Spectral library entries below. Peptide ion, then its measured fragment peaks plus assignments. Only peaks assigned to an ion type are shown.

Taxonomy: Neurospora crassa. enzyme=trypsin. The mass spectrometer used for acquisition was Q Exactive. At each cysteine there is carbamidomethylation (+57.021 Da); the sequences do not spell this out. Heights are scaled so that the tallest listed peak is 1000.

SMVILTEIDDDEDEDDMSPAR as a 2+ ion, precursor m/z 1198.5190
102.055; 49 (immonium E)
104.054; 89 (immonium M)
112.088; 48 (immonium R-NH3)
141.102; 101 (internal-PA-CO)
158.093; 95 (y1-NH3+)
167.081; 124 (internal-SP-H2O)
169.097; 136 (internal-PA)
175.119; 476 (y1+)
185.092; 119 (internal-SP)
185.165; 137 (internal-VI-CO)
191.085; 203 (a2+)
197.129; 142 (internal-LT-H2O)
213.160; 116 (internal-VI)
215.139; 92 (internal-LT)
219.080; 794 (b2+)
318.148; 1000 (b3+)
326.178; 123 (y3-NH3+)
343.209; 246 (y3+)
403.238; 107 (a4+)
413.220; 127 (b4-H2O+)
430.239; 173 (y4+)
431.233; 312 (b4+)
561.283; 254 (y5+)
676.311; 198 (y6+)
791.340; 83 (y7+)
920.382; 109 (y8+)
1509.527; 109 (y13+)
1852.715; 76 (y16+)
Confidence: 90%

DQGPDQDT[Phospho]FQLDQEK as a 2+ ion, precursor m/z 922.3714
101.071; 310 (immonium Q)
120.082; 226 (immonium F)
129.102; 1000 (y1-H2O+)
130.087; 495 (y1-NH3+)
147.113; 702 (y1+)
216.099; 351 (a2+)
226.083; 399 (b2-H2O+)
227.067; 543 (b2-NH3+)
244.093; 936 (b2+)
258.146; 478 (y2-H2O+)
270.108; 530 (internal-GPD)
276.158; 356 (y2+)
301.115; 218 (b3+)
341.147; 326 (internal-PDQ)
386.203; 371 (y3-H2O+)
387.188; 751 (y3-NH3+)
404.214; 456 (y3+)
456.170; 358 (internal-PDQD)
513.193; 240 (b5+)
519.239; 980 (y4+)
632.326; 803 (y5+)
743.356; 339 (y6-NH3+)
907.452; 306 (y7+)
990.492; 430 (y8-H3PO4+)
1105.514; 521 (y9-H3PO4+)
Confidence: 99%